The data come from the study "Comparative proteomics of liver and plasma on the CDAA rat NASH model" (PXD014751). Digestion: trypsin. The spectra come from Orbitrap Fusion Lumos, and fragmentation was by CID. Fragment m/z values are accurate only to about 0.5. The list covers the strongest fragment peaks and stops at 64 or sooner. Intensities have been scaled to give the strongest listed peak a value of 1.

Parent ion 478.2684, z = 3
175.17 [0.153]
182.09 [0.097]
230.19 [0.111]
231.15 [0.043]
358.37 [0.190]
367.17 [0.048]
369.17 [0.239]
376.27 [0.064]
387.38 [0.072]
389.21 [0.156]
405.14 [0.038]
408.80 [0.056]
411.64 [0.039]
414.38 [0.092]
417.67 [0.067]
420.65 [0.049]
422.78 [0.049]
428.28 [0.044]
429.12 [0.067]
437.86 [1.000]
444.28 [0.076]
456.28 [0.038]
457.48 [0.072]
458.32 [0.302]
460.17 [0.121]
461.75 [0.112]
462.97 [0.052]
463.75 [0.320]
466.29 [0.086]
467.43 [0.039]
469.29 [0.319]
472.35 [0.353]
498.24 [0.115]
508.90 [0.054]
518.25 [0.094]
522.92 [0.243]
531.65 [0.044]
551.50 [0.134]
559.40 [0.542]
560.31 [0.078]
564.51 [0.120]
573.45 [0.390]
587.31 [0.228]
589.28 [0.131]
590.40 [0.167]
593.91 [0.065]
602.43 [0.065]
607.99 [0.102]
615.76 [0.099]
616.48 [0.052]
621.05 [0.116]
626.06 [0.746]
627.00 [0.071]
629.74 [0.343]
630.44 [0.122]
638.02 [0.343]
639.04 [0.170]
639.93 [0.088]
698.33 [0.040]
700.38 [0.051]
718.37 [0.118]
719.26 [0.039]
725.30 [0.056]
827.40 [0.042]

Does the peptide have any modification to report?
Yes. On the peptide: a TMT 6/10/11-plex tag on the N-terminus.

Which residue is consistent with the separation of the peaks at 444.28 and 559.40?
Observed 115.12, residue mass 115.03, matched to aspartate (D).

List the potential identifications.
{"(+229.16)-TLDREAETIR": "99%"}

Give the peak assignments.
175.17 → y1
358.37 → b4^2
389.21 → y3
422.78 → b5^2
437.86 → y7^2
444.28 → b2
458.32 → b6^2
472.35 → prec-18^3
518.25 → y4
522.92 → b7^2
559.40 → b3
560.31 → b3 M+1
564.51 → b8-18^2
573.45 → b8^2
589.28 → y5
621.05 → b9-18^2
629.74 → b9^2
700.38 → y6-18
718.37 → y6
719.26 → y6 M+1
827.40 → b5-17

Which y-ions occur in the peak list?
y1, y3, y4, y5, y6 and y7.

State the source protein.
Desmocollin 2 (Dsc2, D3ZJR7), residues 532 to 541.

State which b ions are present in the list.
b2, b3, b4, b5, b6, b7, b8 and b9.

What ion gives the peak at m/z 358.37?
The peak at m/z 358.37 is b4^2: the first 4 residues (TLDR), charge 2+.